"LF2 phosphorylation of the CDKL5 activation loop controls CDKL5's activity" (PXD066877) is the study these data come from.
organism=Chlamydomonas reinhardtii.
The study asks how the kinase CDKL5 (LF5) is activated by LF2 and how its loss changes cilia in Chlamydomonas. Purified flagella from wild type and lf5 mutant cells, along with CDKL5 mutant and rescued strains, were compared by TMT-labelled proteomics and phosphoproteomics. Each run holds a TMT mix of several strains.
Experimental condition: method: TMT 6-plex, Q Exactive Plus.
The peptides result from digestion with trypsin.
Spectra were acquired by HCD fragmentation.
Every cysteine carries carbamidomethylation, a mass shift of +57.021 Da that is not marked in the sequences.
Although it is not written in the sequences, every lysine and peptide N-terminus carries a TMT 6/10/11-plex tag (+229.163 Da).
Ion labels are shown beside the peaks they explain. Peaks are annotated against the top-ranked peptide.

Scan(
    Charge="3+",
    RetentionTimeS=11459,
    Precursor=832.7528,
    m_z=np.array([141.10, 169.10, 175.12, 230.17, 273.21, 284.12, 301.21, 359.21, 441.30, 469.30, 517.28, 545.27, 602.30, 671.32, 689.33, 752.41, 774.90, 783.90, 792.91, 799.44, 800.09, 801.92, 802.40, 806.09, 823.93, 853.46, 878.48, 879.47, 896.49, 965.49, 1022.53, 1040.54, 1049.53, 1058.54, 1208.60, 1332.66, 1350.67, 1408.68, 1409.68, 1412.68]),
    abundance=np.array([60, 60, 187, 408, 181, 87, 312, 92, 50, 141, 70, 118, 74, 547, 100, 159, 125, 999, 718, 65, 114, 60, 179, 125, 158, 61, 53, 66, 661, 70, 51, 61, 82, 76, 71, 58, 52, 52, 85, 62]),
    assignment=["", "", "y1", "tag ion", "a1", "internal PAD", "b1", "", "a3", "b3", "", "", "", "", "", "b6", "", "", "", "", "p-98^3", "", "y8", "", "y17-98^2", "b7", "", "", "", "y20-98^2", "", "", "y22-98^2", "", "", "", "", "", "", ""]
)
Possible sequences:
* APAPADTPVPAGPRS[+79.9663]PSTASPSR	0.65
* APAPADT[+79.9663]PVPAGPRSPSTASPSR	0.20
These differ only in where the modification sits.
From protein: Uncharacterized protein (CHLRE_17g727550v5, A0A2K3CQR7)
Species: Chlamydomonas reinhardtii
Observed mass: 2495.237 Da